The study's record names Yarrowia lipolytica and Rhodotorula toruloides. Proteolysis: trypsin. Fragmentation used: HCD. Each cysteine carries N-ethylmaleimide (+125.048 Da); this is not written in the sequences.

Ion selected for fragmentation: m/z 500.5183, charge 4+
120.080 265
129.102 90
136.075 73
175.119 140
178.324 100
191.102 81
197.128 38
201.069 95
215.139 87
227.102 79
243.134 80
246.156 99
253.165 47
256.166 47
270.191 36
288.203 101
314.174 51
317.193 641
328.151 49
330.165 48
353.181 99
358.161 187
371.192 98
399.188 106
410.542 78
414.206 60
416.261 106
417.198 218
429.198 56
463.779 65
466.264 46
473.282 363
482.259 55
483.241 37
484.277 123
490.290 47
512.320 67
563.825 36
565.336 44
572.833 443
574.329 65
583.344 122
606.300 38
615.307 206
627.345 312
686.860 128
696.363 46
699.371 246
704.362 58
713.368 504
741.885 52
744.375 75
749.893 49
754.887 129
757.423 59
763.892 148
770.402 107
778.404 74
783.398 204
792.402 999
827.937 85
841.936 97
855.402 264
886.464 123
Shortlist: {"LRLEDCFARPVTGVAAR": "99%"}
Modified residues: only the fixed ones; Monoisotopic mass: 1998.0469 Da; Mass error: -1.4 ppm; Matched intensity: 70%; Bonds covered: 12 of 16; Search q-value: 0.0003; Measured neutral mass: 1998.044 Da; Order not shown by the fragments: L1-R2, L3-E4, F7-A8, P10-V11
Peaks accounted for: b13^2 792.402, y3 317.193, b11^2 713.368, y11^2 572.833, y5 473.282, b5 627.345, F immonium 120.080, b6 855.402, b9^2 615.307, b13-H2O^2 783.398, internal-LED 358.161, b12^2 763.892, y1 175.119, b12-H2O^2 754.887, y12^2 686.860, y4 416.261, y2 246.156, b14^2 841.936, internal-LE-CO 215.139, internal-LE 243.134, b9^3 410.542, y13^2 744.375, b4 512.320, y6 574.329, y9^2 463.779, b11-H2O^2 704.362, b5^2 314.174, y10-H2O^2 490.290, b2-NH3 253.165, b9-H2O^2 606.300, internal-PV 197.128, b2 270.191, y11-H2O^2 563.825